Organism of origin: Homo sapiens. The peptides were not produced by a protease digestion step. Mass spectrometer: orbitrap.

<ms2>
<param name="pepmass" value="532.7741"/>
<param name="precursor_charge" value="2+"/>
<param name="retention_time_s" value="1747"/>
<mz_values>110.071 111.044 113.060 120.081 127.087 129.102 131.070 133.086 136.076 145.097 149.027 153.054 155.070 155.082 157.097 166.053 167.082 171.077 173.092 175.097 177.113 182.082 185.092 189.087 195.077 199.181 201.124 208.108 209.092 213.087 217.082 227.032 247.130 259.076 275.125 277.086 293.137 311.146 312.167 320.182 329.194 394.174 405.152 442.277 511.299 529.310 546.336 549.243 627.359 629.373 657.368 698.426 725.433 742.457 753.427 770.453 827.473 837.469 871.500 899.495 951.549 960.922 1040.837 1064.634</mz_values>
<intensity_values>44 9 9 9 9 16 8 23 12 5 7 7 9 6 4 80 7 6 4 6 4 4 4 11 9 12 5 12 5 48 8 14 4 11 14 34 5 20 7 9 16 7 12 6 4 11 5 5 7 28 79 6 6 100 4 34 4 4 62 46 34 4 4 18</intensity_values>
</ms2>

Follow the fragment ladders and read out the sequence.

The precursor has m/z 532.7741 and charge 2+, which gives a neutral mass of 1063.534 Da.

From a start of one proton (1.007), the b ions read from the N-terminal end:
b2 173.092: +172.085 = a gap that may be A + T (this step gives no order)
b3 329.194: +156.102 = R
b4 442.277: +113.083 = L/I
b5 529.310: +87.033 = S
b6 657.368: +128.058 = Q
b7 770.453: +113.085 = L/I
b8 899.495: +129.042 = E
End of the b ladder to MH+ - H2O: 147.04 = M(+15.99)

Putting the steps together: (172.085 Da)RLSQLEM[+15.9949]. This is not a full sequence. I and L are not distinguished.

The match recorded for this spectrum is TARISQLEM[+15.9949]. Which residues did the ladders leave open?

TA weighs 172.085, for the gap of 172.085.
Peptide mass: 1063.533 Da (calculated).

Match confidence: high
Fragment matches:
a7	742.46
y1	166.05
b6	657.37
a8	871.50
b8	899.50
b7	770.45
y2-H2O	277.09
a6	629.37
b3	329.19
b5	529.31
b6-H2O²⁺	320.18
b3-NH3	312.17
b4	442.28
b2-H2O	155.08
a2	145.10
b2	173.09
b7-NH3	753.43
b5-H2O	511.30